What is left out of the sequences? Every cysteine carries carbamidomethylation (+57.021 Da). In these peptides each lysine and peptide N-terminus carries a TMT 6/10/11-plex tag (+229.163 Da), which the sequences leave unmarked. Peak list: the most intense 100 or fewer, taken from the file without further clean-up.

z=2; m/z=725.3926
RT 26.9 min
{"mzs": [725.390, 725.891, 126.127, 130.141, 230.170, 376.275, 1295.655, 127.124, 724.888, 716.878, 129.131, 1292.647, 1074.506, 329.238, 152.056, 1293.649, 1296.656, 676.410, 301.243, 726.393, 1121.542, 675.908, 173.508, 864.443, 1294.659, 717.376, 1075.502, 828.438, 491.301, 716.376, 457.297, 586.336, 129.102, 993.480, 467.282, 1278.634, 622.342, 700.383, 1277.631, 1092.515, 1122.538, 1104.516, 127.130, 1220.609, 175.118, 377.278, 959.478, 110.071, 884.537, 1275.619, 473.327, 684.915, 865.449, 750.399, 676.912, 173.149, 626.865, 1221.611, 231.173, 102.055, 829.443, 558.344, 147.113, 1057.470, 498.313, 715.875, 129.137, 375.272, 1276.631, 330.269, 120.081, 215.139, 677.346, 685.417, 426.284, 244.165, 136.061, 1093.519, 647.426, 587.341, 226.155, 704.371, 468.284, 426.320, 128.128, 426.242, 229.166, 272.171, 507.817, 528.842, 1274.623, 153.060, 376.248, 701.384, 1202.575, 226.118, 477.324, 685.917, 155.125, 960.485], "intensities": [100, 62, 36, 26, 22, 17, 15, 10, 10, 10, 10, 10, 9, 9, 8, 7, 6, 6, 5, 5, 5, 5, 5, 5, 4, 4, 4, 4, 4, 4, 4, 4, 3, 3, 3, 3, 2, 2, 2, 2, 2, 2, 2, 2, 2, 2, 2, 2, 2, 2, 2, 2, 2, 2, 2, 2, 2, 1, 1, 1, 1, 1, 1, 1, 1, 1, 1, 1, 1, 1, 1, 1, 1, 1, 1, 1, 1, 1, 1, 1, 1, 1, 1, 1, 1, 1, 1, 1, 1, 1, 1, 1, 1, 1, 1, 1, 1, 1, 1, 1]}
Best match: VQENQMDK
Reliability: very strong, 99%
Lower-ranked matches: none found
PTMs: only the fixed ones
Share of listed intensity explained: 74%
Backbone bonds with an ion: 7 of 7
Protein's organism: Homo sapiens
Measured neutral mass: 1448.771 Da
Residues the ladder does not order: none
Ions assigned: 102.055 Imm-E | 126.127 reporter ion | 127.124 reporter ion | 127.130 reporter ion | 128.128 reporter ion | 129.131 reporter ion | 129.137 reporter ion | 130.141 reporter ion | 230.170 tag ion | 231.173 tag ion iso1 | 301.243 a1 | 329.238 b1 | 376.275 y1 | 377.278 y1 iso1 | 457.297 b2 | 491.301 y2 | 558.344 a3 | 586.336 b3 | 587.341 b3 iso1 | 622.342 y3 | 700.383 b4 | 701.384 b4 iso1 | 716.878 precursor-NH3 2+ | 717.376 precursor-NH3 2+ iso1 | 725.390 precursor 2+ | 725.891 precursor 2+ iso1 | 726.393 precursor 2+ iso2 | 750.399 y4 | 828.438 b5 | 829.443 b5 iso1 | 864.443 y5 | 865.449 y5 iso1 | 959.478 b6 | 960.485 b6 iso1 | 993.480 y6 | 1057.470 b7-NH3 | 1074.506 b7 | 1075.502 b7 iso1 | 1104.516 y7-NH3 | 1121.542 y7 | 1122.538 y7 iso1

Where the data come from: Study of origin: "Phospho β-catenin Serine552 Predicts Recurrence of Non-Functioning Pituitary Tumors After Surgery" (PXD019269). The sample was prepared from Homo sapiens. Experimental condition: material: pituitary tumour tissue; clinical group: non-functioning pituitary tumour; extract: TiO2 phosphopeptide enrichment; tmt channels: non-invasive/non-recurrent (126), invasive (127, 129), recurrent (130); fraction: bRPLC fraction 3. The proteins were cleaved with trypsin. Data were collected with HCD fragmentation on LTQ Orbitrap.